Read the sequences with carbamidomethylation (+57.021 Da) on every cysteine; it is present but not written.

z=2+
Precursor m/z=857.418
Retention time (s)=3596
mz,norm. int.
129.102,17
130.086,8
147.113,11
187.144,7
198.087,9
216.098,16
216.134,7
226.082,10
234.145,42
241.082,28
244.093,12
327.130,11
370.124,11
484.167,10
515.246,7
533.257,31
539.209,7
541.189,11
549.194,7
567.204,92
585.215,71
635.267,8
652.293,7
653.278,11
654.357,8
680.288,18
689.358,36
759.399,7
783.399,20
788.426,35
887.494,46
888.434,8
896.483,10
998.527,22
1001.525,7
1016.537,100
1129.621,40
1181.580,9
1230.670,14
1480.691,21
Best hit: [Gln->pyro-Glu]-QEENTIEVVRPSDSK (confidence 99%)
PTMs: cyclisation to pyroglutamate on the N-terminus | Calculated monoisotopic mass: 1712.8217 Da | Share of listed intensity explained: 85% | Bonds covered: 11 of 14 | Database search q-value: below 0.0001 | Source protein: Large ribosomal subunit protein uL6 (rplF, Q99S36) | Species: Staphylococcus aureus | Measured neutral mass: 1712.821 Da | Order not fixed by the main ion series: Q1-E2, P11-D13
Annotation: 129.102 y1-H2O, 130.086 y1-NH3, 147.113 y1, 198.087 int(NT-H2O), 216.098 int(NT), 216.134 y2-H2O, 226.082 int(EN-H2O), 234.145 y2, 241.082 b2, 244.093 int(EN), 370.124 b3, 484.167 b4, 515.246 y5-H2O, 533.257 y5, 567.204 b5-H2O, 585.215 b5, 680.288 b6-H2O, 689.358 y6, 788.426 y7, 887.494 y8, 998.527 y9-H2O, 1016.537 y9, 1129.621 y10, 1181.580 b10, 1230.670 y11, 1480.691 b13

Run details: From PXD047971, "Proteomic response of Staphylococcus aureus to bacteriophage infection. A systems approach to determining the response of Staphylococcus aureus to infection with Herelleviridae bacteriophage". Sample species: Staphylococcus aureus. Sample conditions: strain: SA191REV (sequence type 239); material: cells; medium: LB. The sample was digested using trypsin. Note that the instrument was Q Exactive HF.